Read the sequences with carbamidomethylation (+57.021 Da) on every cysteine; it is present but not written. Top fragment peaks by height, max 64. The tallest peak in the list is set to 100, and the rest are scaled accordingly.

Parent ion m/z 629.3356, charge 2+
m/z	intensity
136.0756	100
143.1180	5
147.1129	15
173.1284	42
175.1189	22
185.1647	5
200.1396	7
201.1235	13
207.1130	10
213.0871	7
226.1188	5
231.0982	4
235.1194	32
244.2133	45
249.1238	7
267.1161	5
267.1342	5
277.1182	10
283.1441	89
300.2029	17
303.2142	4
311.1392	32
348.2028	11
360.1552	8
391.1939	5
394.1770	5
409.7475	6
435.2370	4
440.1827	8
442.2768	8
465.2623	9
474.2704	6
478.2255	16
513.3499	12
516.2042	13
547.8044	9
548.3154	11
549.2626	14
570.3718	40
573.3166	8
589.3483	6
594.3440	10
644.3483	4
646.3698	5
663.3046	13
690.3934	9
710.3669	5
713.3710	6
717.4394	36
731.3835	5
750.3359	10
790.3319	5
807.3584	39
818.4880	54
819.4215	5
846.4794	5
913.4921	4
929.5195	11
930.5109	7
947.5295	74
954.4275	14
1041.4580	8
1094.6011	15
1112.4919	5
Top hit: YFETFGPIRK
Estimated probability: 99%
Mods: none
Chemical formula: C61H88N14O15
Monoisotopic mass: 1256.6554 Da
Error: +1.0 ppm
Share of listed intensity explained: 54%
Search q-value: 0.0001
Protein match: Polyadenylate-binding protein, putative (EHI_033250, C4M6Y2)
Protein's organism: Entamoeba histolytica
Fragment ions: y1 147.1129 | y2 303.2142 | y4 513.3499 | y5 570.3718 | y6 717.4394 | y7 818.4880 | y7(2+) 409.7475 | y8 947.5295 | y8(2+) 474.2704 | y9 1094.6011 | y9(2+) 547.8044 | b2 311.1392 | b3 440.1827 | y8-H2O 929.5195 | y8-NH3 930.5109 | y8-H2O(2+) 465.2623 | a2 283.1441 | internal ET-H2O 213.0871 | internal ET 231.0982 | internal TF 249.1238 | internal FE 277.1182 | imm Y 136.0756
Probable co-eluting peptide: SIPHLPQASFGSNASSER, charge 3, m/z 628.98; its peaks: y1 175.1189 | b2 201.1235 | y3 391.1939 | b4 435.2370 | y4 478.2255 | b5 548.3154 | y5 549.2626 | y6 663.3046 | y7 750.3359 | y8 807.3584 | y9 954.4275 | y10 1041.4580 | y11 1112.4919

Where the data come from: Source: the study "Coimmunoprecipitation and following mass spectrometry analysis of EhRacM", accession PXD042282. Taxon: Entamoeba histolytica HM-1:IMSS. Recorded for this sample: strain: HM-1:IMSS; material: trophozoites; genotype: empty vector (pEhEx-HA mock); treatment: DSP crosslinking; medium: BIS medium; extract: anti-HA co-immunoprecipitation eluate. For digestion, trypsin was used. The mass spectrometer used for acquisition was Orbitrap Fusion Lumos.